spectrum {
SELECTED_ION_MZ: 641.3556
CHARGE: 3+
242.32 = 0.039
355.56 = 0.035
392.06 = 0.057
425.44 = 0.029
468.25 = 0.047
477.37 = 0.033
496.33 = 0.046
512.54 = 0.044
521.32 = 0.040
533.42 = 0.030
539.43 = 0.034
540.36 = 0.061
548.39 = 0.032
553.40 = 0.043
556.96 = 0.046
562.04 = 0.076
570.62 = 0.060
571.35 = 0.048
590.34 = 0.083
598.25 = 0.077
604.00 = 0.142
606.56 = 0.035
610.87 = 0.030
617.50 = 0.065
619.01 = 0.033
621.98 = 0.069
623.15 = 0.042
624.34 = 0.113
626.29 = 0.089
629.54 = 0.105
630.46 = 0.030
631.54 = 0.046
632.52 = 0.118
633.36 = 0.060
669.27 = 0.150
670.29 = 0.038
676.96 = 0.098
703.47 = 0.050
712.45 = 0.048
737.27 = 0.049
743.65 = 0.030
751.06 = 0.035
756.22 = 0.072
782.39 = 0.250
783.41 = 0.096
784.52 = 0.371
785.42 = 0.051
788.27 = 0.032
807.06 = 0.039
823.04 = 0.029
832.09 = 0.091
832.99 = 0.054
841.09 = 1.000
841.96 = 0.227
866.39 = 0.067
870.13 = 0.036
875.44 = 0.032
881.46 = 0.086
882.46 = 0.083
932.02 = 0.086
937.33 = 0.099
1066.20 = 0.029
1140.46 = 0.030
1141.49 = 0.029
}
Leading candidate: IKLGSAASAGNAVIEDHLR (confidence 99%)
Modifications: none
Chemical formula: C82H140N26O27
Calculated monoisotopic mass: 1921.0381 Da
Share of listed intensity explained: 51%
Cleavages seen: 9 of 18
Protein: glycogenin glucosyltransferase (BEMITA_LOCUS7744, A0A9P0G568)
Precursor neutral mass: 1921.045 Da
Order not fixed by the main ion series: G4-S5, A7-A12, D16-R19
Interpreted peaks: 540.36 y4, 669.27 y5, 782.39 y6, 881.46 y7, 676.96 y13^2+, 712.45 y14^2+, 784.52 y16^2+, 841.09 y17^2+, 604.00 y18^3+, 242.32 b2, 521.32 b12^2+, 632.52 y12-H2O^2+, 832.09 y17-H2O^2+, 624.34 b7-NH3, 670.29 y5 M+1, 783.41 y6 M+1

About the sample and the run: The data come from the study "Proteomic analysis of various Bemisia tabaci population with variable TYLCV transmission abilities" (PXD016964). The sample is from Bemisia tabaci. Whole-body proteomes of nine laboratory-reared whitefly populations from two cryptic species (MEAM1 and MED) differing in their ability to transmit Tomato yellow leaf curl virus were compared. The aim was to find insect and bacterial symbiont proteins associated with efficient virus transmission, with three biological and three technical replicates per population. Proteins were subjected to digestion with trypsin. Recorded on LTQ Orbitrap Velos. Fragments were measured at unit resolution, so match them within 0.5 m/z.